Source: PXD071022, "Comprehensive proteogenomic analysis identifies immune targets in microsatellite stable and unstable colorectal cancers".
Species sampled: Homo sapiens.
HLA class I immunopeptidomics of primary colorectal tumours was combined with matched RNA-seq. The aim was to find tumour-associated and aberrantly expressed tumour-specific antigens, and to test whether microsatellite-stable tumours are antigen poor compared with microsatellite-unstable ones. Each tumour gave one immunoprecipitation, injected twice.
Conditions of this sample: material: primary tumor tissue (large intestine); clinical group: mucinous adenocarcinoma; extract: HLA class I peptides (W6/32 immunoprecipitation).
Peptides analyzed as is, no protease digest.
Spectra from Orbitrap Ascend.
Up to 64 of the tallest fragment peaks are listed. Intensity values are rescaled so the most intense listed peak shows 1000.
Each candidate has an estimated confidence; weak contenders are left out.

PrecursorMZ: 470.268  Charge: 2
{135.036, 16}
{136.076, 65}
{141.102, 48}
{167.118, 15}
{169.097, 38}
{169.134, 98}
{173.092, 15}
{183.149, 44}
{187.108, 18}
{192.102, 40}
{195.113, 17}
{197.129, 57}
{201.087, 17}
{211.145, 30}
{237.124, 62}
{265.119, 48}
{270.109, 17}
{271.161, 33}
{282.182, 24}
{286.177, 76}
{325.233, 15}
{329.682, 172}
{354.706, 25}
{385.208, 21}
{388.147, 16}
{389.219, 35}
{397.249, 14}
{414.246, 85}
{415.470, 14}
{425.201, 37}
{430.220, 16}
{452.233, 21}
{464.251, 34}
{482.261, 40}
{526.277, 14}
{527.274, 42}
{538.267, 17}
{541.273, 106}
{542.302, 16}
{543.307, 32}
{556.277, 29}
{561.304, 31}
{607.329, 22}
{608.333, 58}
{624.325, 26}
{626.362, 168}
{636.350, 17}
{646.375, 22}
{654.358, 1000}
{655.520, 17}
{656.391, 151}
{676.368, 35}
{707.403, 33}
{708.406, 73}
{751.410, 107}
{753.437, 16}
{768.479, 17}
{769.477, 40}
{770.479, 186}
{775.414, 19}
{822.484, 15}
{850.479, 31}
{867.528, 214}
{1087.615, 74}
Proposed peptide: SVVDRPPVA (prob. 80%)
Measured neutral mass: 938.521 Da
Ion assignments:
{135.036, 16} = ?
{136.076, 65} = ?
{141.102, 48} = ?
{167.118, 15} = ?
{169.097, 38} = b2-H2O+
{169.134, 98} = ?
{173.092, 15} = ?
{183.149, 44} = ?
{187.108, 18} = b2+
{192.102, 40} = ?
{195.113, 17} = ?
{197.129, 57} = ?
{201.087, 17} = ?
{211.145, 30} = ?
{237.124, 62} = ?
{265.119, 48} = ?
{270.109, 17} = ?
{271.161, 33} = ?
{282.182, 24} = ?
{286.177, 76} = b3+
{325.233, 15} = ?
{329.682, 172} = ?
{354.706, 25} = ?
{385.208, 21} = ?
{388.147, 16} = ?
{389.219, 35} = ?
{397.249, 14} = ?
{414.246, 85} = ?
{415.470, 14} = ?
{425.201, 37} = ?
{430.220, 16} = ?
{452.233, 21} = ?
{464.251, 34} = ?
{482.261, 40} = ?
{526.277, 14} = ?
{527.274, 42} = ?
{538.267, 17} = ?
{541.273, 106} = ?
{542.302, 16} = ?
{543.307, 32} = ?
{556.277, 29} = ?
{561.304, 31} = ?
{607.329, 22} = ?
{608.333, 58} = ?
{624.325, 26} = ?
{626.362, 168} = a6+
{636.350, 17} = b6-H2O+
{646.375, 22} = ?
{654.358, 1000} = b6+
{655.520, 17} = ?
{656.391, 151} = ?
{676.368, 35} = ?
{707.403, 33} = ?
{708.406, 73} = ?
{751.410, 107} = b7+
{753.437, 16} = ?
{768.479, 17} = ?
{769.477, 40} = ?
{770.479, 186} = ?
{775.414, 19} = ?
{822.484, 15} = a8+
{850.479, 31} = b8+
{867.528, 214} = ?
{1087.615, 74} = ?